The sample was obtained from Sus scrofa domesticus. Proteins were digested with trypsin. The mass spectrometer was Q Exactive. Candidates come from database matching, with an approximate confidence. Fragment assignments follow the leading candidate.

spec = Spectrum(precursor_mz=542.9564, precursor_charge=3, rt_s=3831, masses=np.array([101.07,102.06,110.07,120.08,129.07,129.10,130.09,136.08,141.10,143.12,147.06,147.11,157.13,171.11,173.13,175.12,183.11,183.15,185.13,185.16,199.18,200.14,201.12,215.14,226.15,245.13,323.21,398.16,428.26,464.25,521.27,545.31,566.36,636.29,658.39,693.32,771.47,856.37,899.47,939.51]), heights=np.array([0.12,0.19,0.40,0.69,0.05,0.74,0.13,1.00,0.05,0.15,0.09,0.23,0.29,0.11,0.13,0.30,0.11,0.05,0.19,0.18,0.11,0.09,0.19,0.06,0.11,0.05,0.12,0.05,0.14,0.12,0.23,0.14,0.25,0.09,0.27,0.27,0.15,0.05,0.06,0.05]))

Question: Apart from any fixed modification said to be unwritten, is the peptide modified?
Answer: Yes, this peptide has deamidation on N10.

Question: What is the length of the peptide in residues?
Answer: 15 residues in total.

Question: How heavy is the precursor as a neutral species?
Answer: A neutral mass of 1625.847 Da follows from (m/z − 1.00728) × 3.

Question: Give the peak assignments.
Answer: 147.11 y1; 464.25 y4; 521.27 y5; 636.29 y6; 693.32 y7; 856.37 y8; 226.15 b2; 545.31 b5; 658.39 b6; 771.47 b7; 129.10 y1-H2O; 130.09 y1-NH3; 157.13 internal AI-CO; 185.13 internal AI; 245.13 internal PF; 120.08 imm. F; 136.08 imm. Y

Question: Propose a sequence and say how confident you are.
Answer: KPFTAILYGN(+0.98)GPGYK
Probability correct: 0.99

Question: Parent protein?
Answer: Alkaline phosphatase (ALPL, A0A8D1WF37), residues 719 to 733 (not unique: other genes encoding it, 7).

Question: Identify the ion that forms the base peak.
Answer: m/z: 136.08 | Ion: imm. Y | Description: the immonium ion of tyrosine

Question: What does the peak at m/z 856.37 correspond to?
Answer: It is y8 at m/z 856.37: the last 8 residues (YGNGPGYK), charge 1+.

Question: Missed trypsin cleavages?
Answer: None present.